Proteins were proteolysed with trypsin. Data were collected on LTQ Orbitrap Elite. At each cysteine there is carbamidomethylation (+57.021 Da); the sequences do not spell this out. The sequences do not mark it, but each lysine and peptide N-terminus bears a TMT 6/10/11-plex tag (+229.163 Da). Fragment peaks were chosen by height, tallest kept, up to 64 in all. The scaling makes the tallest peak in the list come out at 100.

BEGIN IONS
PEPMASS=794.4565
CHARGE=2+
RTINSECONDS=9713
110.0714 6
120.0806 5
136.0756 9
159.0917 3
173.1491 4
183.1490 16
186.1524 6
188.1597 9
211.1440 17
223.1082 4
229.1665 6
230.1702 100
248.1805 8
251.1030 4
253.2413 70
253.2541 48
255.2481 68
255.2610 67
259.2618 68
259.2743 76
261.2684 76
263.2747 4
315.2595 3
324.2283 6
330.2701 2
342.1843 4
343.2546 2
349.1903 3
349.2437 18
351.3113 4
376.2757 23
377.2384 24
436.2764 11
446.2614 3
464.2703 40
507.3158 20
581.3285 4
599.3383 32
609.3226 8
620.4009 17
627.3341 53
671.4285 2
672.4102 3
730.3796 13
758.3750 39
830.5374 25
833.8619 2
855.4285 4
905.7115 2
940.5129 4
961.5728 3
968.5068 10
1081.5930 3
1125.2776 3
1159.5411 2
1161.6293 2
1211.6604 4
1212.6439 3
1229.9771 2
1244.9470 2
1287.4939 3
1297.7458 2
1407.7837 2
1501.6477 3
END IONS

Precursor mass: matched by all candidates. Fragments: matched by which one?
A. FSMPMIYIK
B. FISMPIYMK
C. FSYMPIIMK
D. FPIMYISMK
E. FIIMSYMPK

Answer: C

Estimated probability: 99%
Fragment assignments:
- y1, 376.2757
- y2, 507.3158
- y3, 620.4009
- y5, 830.5374
- y6, 961.5728
- b1, 377.2384
- b2, 464.2703
- b3, 627.3341
- b4, 758.3750
- b5, 855.4285
- b6, 968.5068
- b7, 1081.5930
- b8, 1212.6439
- b2-H2O, 446.2614
- b3-H2O, 609.3226
- a1, 349.2437
- a2, 436.2764
- a3, 599.3383
- a4, 730.3796
- a6, 940.5129
- int(PII), 324.2283
- int(MPI), 342.1843
- imm(F), 120.0806
- imm(Y), 136.0756
- cleaved tag, 230.1702